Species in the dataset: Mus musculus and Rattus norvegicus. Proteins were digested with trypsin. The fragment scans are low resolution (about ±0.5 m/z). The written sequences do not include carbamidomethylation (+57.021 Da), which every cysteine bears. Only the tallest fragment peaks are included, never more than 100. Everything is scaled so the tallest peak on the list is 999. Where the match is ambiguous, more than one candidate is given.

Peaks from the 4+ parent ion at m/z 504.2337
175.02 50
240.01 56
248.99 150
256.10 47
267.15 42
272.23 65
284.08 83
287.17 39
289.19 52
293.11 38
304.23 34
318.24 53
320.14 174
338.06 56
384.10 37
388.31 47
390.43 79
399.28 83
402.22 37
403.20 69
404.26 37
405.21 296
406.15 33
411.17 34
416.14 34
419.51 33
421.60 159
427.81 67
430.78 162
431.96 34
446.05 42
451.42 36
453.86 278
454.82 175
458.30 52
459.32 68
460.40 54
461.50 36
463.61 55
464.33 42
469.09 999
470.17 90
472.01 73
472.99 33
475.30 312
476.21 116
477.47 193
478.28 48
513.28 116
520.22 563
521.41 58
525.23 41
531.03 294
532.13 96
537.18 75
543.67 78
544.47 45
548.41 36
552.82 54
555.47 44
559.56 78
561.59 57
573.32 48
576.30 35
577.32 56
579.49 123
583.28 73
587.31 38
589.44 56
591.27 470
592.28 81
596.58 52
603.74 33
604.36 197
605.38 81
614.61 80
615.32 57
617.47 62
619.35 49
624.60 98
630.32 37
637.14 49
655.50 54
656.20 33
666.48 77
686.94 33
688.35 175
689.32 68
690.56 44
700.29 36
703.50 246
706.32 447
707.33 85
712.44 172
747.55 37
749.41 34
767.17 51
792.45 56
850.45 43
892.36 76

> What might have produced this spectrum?
#1 EHAPPREHAPWDADTER 99%

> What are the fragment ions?
b2 267.15
y2 304.23
b3-18 320.14
b3 338.06
y3 405.21
y3+i 406.15
b12^3 475.30
b9^2 513.28
y4 520.22
y4+i 521.41
y9^2 531.03
y5 591.27
y5+i 592.28
b6 688.35
b12-18^2 703.50
y6 706.32
y6+i 707.33
b12^2 712.44
y7 892.36

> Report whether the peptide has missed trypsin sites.
1 skipped, after R6.